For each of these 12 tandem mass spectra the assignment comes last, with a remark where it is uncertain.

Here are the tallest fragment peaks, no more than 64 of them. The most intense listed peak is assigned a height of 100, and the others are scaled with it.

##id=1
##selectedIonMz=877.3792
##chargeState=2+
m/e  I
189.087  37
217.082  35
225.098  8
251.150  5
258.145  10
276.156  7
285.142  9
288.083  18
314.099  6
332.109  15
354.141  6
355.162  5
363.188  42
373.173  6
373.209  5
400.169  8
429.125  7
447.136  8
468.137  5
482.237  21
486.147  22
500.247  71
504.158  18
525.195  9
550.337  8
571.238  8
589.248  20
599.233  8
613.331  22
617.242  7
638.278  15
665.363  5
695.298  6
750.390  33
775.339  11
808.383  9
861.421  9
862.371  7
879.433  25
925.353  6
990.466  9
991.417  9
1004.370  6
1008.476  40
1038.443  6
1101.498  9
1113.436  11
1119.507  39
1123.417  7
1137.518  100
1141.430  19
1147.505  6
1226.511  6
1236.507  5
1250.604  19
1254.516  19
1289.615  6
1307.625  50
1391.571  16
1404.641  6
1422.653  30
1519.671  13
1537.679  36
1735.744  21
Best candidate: SEDDGIEEEHIHSEK (firm, 99%)
PTMs: none
Calculated monoisotopic mass: 1752.7439 Da
Explained intensity: 85%
Source protein: ARF guanine-nucleotide exchange factor 2 (GEA2, P39993)
Peak assignments: 276.156 y2; 363.188 y3; 500.247 y4; 613.331 y5; 750.390 y6; 879.433 y7; 1008.476 y8; 1137.518 y9; 1250.604 y10; 1307.625 y11; 1422.653 y12; 1537.679 y13; 217.082 b2; 332.109 b3; 447.136 b4; 504.158 b5; 617.242 b6; 1004.370 b9; 1141.430 b10; 1254.516 b11; 1391.571 b12; 258.145 y2-H2O; 482.237 y4-H2O; 861.421 y7-H2O; 990.466 y8-H2O; 1119.507 y9-H2O; 1289.615 y11-H2O; 1404.641 y12-H2O; 1519.671 y13-H2O; 314.099 b3-H2O; 429.125 b4-H2O; 486.147 b5-H2O; 599.233 b6-H2O; 1123.417 b10-H2O; 1236.507 b11-H2O; 189.087 a2; 589.248 a6; 1113.436 a10; 1226.511 a11; 225.098 int(HS); 251.150 int(HI); 288.083 int(DDG); 354.141 int(HSE); 525.195 int(EEEH)

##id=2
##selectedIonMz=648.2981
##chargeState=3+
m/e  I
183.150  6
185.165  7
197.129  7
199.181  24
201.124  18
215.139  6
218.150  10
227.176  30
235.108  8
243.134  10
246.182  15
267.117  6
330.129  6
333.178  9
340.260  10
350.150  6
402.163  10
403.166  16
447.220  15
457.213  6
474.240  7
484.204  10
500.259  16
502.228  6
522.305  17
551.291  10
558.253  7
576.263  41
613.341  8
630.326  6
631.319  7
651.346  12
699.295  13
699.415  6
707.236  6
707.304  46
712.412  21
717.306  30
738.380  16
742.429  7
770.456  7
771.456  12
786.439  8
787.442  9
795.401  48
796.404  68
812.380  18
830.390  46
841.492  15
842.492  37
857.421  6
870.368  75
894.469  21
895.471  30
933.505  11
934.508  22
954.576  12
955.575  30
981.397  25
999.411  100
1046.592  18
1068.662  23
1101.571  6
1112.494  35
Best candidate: TAEEASQLIEYMENDAK picked at isotope +1 (firm, 99%)
PTMs: none
Calculated monoisotopic mass: 1940.8673 Da
Explained intensity: 48%
Source protein: Mediator of RNA polymerase II transcription subunit 5 (NUT1, P53114)
Peak assignments: 218.150 y2; 333.178 y3; 447.220 y4; 576.263 y5; 707.304 y6; 870.368 y7; 999.411 y8; 1112.494 y9; 717.306 b7; 830.390 b8; 201.124 y2-NH3; 558.253 y5-H2O; 981.397 y8-H2O; 484.204 b5-H2O; 699.295 b7-H2O; 812.380 b8-H2O; 199.181 int(LI-CO); 215.139 int(IE-CO); 227.176 int(LI); 243.134 int(IE); 330.129 int(AEE)

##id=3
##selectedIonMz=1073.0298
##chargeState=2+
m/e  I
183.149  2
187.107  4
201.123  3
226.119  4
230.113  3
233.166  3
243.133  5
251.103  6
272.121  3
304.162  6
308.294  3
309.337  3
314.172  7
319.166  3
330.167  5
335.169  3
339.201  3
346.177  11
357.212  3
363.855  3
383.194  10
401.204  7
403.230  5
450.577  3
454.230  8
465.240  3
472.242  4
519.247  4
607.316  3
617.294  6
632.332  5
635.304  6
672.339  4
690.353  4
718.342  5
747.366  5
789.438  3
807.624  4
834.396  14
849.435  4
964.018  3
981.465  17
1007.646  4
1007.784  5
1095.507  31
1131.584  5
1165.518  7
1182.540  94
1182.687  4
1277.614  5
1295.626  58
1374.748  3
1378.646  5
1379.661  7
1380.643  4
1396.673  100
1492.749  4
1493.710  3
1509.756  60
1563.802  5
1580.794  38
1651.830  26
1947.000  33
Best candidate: YSLEAALTLSNFSSQEVER picked at isotope +1 (firm, 99%)
PTMs: none
Calculated monoisotopic mass: 2143.0433 Da
Explained intensity: 75%
Source protein: Actin-related protein 2/3 complex subunit 4 (ARC19, P33204)
Peak assignments: 304.162 y2; 403.230 y3; 747.366 y6; 834.396 y7; 981.465 y8; 1095.507 y9; 1182.540 y10; 1295.626 y11; 1396.673 y12; 1509.756 y13; 1580.794 y14; 1651.830 y15; 251.103 b2; 635.304 b6; 849.435 b8; 1165.518 y10-NH3; 1277.614 y11-H2O; 346.177 b3-H2O; 617.294 b6-H2O; 201.123 int(SL); 243.133 int(LE); 314.172 int(LEA); 330.167 int(SLE); 357.212 int(AALT); 401.204 int(SLEA)

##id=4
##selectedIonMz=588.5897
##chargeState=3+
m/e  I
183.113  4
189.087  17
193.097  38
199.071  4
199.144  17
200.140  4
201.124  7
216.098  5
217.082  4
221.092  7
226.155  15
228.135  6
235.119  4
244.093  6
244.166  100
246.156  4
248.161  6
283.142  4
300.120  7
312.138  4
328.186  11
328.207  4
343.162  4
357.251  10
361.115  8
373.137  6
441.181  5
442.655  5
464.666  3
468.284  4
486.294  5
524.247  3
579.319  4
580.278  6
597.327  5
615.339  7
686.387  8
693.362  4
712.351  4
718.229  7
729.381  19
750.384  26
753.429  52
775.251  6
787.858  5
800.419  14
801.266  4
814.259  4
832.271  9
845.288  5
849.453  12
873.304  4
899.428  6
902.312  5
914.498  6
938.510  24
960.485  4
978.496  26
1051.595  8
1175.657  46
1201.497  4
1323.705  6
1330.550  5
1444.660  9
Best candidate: TSESAFDTTANEEIPK with an aluminium ion in place of three protons (+23.958 Da); the site is not settled (tentative, 40%)
Peak assignments: 244.166 y2; 357.251 y3; 486.294 y4; 615.339 y5; 729.381 y6; 800.419 y7; 189.087 b2; 226.155 y2-H2O; 468.284 y4-H2O; 597.327 y5-H2O; 712.351 y6-NH3; 845.288 b8-H2O; 373.137 int(NEE)

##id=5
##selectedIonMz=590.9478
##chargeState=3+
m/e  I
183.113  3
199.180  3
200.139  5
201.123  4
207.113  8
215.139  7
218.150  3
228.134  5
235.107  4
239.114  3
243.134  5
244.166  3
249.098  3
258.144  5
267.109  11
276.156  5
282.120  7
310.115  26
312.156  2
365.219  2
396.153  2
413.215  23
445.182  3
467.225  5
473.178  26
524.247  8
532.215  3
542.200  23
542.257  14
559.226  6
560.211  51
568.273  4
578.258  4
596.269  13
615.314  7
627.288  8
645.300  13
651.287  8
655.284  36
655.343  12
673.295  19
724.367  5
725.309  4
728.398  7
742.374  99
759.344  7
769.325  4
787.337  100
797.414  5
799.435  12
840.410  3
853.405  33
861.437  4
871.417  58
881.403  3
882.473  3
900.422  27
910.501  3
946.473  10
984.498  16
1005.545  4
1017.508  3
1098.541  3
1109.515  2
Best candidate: (fo)-SGHYSINLESLEHEK (good, 90%)
PTMs: formylation on the N-terminus
Calculated monoisotopic mass: 1769.8220 Da
Explained intensity: 84%
Source protein: Nucleoporin NUP159 (NUP159, P40477)
Peak assignments: 276.156 y2; 413.215 y3; 207.113 y3++; 542.257 y4; 655.343 y5; 742.374 y6; 871.417 y7; 984.498 y8; 1098.541 y9; 310.115 b3; 473.178 b4; 560.211 b5; 673.295 b6; 787.337 b7; 900.422 b8; 258.144 y2-H2O; 524.247 y4-H2O; 724.367 y6-H2O; 853.405 y7-H2O; 542.200 b5-H2O; 655.284 b6-H2O; 769.325 b7-H2O; 282.120 a3; 445.182 a4; 532.215 a5; 645.300 a6; 759.344 a7; 183.113 int(SI-H2O); 200.139 int(IN-CO); 201.123 int(SI); 215.139 int(LE-CO); 228.134 int(IN); 239.114 int(EH-CO); 243.134 int(LE); 249.098 int(EH-H2O); 267.109 int(EH); 396.153 int(EHE); 467.225 int(SLEH)

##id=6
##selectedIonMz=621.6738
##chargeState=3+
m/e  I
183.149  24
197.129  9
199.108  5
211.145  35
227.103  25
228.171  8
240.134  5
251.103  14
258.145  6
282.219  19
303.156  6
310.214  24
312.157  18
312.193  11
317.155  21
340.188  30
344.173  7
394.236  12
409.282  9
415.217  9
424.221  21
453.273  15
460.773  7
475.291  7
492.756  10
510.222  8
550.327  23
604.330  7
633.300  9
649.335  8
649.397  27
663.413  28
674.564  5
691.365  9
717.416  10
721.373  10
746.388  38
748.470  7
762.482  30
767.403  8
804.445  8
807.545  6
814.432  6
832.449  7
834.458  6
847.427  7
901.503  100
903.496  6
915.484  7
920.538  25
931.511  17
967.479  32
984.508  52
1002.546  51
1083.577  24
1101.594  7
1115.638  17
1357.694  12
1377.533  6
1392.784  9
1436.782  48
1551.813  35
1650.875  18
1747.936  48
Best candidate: IPVDPSHLTPLWNMLK picked at isotope +2 (firm, 99%)
PTMs: none
Calculated monoisotopic mass: 1859.9968 Da
Explained intensity: 47%
Source protein: Protein HOS4 (HOS4, P40480)
Peak assignments: 691.365 y5; 804.445 y6; 901.503 y7; 1002.546 y8; 1115.638 y9; 1436.782 y12; 1551.813 y13; 1650.875 y14; 1747.936 y15; 211.145 b2; 310.214 b3; 746.388 b7; 767.403 y13-H2O++; 183.149 a2; 282.219 a3; 197.129 int(PV); 199.108 int(TP); 312.157 int(PVD); 312.193 int(LTP); 633.300 int(PVDPSH)

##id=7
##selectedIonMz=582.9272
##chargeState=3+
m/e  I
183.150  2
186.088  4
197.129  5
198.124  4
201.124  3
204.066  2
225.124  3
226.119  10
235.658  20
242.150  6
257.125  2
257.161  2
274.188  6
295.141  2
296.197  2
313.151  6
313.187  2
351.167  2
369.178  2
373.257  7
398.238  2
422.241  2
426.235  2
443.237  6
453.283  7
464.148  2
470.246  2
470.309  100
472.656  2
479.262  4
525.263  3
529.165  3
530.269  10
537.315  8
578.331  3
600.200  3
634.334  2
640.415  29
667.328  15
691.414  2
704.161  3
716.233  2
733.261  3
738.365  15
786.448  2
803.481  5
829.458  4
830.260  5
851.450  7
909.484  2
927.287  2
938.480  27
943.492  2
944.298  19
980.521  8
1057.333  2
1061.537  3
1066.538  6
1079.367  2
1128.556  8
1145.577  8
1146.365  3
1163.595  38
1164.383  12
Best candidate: no confident match

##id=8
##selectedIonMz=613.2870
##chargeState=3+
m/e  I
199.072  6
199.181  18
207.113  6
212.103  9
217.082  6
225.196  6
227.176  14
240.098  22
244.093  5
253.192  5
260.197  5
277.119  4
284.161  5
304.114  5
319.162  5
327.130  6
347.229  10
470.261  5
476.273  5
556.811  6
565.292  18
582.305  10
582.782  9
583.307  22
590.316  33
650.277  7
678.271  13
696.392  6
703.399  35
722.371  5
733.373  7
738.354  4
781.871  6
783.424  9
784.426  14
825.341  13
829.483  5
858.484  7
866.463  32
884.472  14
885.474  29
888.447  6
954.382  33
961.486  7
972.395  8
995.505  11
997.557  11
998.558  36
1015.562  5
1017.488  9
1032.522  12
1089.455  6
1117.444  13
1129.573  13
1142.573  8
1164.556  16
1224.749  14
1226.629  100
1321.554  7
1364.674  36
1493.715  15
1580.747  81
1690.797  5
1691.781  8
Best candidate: EQSESIFEYLNESIK with a sodium ion in place of a proton (+21.982 Da) (unlocalised) (good, 90%)
Source protein: ARF guanine-nucleotide exchange factor 2 (GEA2, P39993)
Peak assignments: 260.197 y2; 347.229 y3; 476.273 y4; 590.316 y5; 703.399 y6; 866.463 y7; 1017.488 y8; 1164.556 y9; 582.782 y9++; 1364.674 y11; 1493.715 y12; 1580.747 y13; 972.395 b8; 738.354 y12-H2O++; 781.871 y13-H2O++; 1690.797 y14-H2O; 1691.781 y14-NH3; 240.098 b2-H2O; 327.130 b3-H2O; 954.382 b8-H2O; 1117.444 b9-H2O; 199.072 int(SE-H2O); 217.082 int(SE); 244.093 int(NE); 304.114 int(SES)

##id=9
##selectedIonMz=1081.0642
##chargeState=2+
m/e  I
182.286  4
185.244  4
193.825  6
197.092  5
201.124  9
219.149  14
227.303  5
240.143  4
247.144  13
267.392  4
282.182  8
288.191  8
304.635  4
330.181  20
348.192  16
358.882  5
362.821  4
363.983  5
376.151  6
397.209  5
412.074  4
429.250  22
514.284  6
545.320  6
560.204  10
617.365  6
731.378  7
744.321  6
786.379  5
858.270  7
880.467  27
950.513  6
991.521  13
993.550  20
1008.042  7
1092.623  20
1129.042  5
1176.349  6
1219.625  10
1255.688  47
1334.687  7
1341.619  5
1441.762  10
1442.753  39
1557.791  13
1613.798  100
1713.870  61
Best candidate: FVTVVGDGEYVIYTALAWR picked at isotope +2 (firm, 99%)
PTMs: none
Calculated monoisotopic mass: 2158.1099 Da
Explained intensity: 58%
Source protein: Coatomer subunit beta' (SEC27, P41811)
Peak assignments: 545.320 y4; 880.467 y7; 993.550 y8; 1092.623 y9; 1255.688 y10; 1441.762 y12; 1613.798 y14; 247.144 b2; 348.192 b3; 330.181 b3-H2O; 429.250 b4-H2O; 219.149 a2; 201.124 int(VT); 1442.753 y12 M+1

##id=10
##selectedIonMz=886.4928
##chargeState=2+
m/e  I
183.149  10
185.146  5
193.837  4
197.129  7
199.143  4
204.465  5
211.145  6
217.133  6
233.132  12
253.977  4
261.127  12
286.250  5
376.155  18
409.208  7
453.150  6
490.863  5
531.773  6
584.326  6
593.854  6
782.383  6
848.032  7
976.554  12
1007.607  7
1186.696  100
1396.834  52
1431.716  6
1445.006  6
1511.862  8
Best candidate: M(ox)IDPLPLSVVQQFIR (good, 90%)
PTMs: oxidation on M1
Calculated monoisotopic mass: 1770.9702 Da
Explained intensity: 75%
Source protein: Ribosome biogenesis ATPase RIX7 (RIX7, Q07844)
Peak assignments: 976.554 y8; 1186.696 y10; 593.854 y10++; 1396.834 y12; 1511.862 y13; 261.127 b2; 376.155 b3; 197.129 b2-CH4SO; 409.208 b4-CH4SO; 233.132 a2; 183.149 int(PL-CO); 199.143 int(VV); 211.145 int(PL)

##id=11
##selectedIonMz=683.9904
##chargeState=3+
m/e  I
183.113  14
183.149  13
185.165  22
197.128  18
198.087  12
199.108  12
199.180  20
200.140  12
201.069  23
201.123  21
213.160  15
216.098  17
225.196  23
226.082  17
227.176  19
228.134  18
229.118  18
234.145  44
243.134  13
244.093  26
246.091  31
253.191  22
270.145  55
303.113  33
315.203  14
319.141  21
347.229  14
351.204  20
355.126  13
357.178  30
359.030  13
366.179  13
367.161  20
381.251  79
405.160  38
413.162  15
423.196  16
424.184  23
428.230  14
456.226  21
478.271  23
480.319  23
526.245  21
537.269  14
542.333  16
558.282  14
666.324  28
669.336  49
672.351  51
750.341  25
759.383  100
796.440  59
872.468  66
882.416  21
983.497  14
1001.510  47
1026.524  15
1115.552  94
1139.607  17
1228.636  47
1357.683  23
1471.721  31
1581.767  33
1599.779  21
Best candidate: MNGFQNELNELSGHMISK picked at isotope +1 (firm, 99%)
PTMs: none
Calculated monoisotopic mass: 2047.9455 Da
Explained intensity: 51%
Source protein: Exocyst complex component SEC5 (SEC5, P89102)
Peak assignments: 234.145 y2; 347.229 y3; 478.271 y4; 672.351 y6; 759.383 y7; 872.468 y8; 1001.510 y9; 1115.552 y10; 558.282 y10++; 1228.636 y11; 1357.683 y12; 1471.721 y13; 1599.779 y14; 246.091 b2; 303.113 b3; 983.497 y9-H2O; 1581.767 y14-H2O; 183.113 int(LS-H2O); 200.140 int(LN-CO); 201.123 int(LS); 216.098 int(NE-CO); 226.082 int(NE-H2O); 228.134 int(LN); 243.134 int(EL); 244.093 int(NE); 319.141 int(NGF); 357.178 int(NEL); 413.162 int(SGHM)

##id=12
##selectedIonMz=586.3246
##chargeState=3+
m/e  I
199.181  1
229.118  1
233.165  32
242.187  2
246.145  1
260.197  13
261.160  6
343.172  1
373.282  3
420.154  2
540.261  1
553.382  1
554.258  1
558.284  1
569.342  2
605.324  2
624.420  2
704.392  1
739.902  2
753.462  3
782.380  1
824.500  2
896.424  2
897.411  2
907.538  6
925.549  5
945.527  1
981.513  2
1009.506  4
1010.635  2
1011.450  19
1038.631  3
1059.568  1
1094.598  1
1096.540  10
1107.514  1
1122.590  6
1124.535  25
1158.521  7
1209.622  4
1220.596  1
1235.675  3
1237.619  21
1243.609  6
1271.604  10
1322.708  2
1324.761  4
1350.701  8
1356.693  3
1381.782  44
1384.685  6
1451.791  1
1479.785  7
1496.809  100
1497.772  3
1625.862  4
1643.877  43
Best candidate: LFN(deam)GPNVREENIILK (firm, 98%)
PTMs: deamidation on N3
Calculated monoisotopic mass: 1755.9519 Da
Explained intensity: 62%
Source protein: Acetyl-CoA carboxylase (ACC1, Q00955)
Peak assignments: 260.197 y2; 373.282 y3; 1324.761 y11; 1381.782 y12; 1496.809 y13; 1643.877 y14; 261.160 b2; 1271.604 b11; 1384.685 b12; 1497.772 b13; 242.187 y2-H2O; 739.902 y13-H2O++; 1625.862 y14-H2O; 233.165 a2; 1243.609 a11; 1356.693 a12

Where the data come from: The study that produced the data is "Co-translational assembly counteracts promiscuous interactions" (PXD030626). Source organism: Saccharomyces cerevisiae. Proteins were subjected to digestion with trypsin. The mass spectrometer was Orbitrap Fusion Lumos. The software merged each recognised isotope cluster into one peak at charge 1.